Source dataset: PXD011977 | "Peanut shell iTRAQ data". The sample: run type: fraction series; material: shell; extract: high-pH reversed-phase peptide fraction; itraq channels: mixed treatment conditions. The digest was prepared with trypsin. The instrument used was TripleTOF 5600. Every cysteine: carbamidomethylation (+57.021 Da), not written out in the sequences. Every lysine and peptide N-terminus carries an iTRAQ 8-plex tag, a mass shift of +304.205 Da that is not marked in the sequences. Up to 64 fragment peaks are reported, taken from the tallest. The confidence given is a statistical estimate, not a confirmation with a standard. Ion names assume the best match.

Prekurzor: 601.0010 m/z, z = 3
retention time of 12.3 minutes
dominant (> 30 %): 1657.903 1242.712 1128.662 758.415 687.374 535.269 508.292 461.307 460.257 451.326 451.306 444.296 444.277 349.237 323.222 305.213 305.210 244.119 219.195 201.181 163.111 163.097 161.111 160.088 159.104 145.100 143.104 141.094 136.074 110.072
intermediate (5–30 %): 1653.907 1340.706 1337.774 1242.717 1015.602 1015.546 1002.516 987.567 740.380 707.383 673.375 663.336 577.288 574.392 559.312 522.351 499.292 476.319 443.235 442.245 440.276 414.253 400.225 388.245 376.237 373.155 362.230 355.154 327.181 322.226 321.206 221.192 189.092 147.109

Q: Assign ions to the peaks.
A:
ion	m/z
y4	460.257
y5	559.312
y6	673.375
y9	1002.516
y12	1340.706
b1	461.307
b6	1015.602
b6(2+)	508.292
b7	1128.662
b8	1242.712
y4-H2O	442.245
b6-H2O(2+)	499.292
tag ion	305.210

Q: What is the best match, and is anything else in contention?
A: RPQLSEINVPTSR, confident, 99%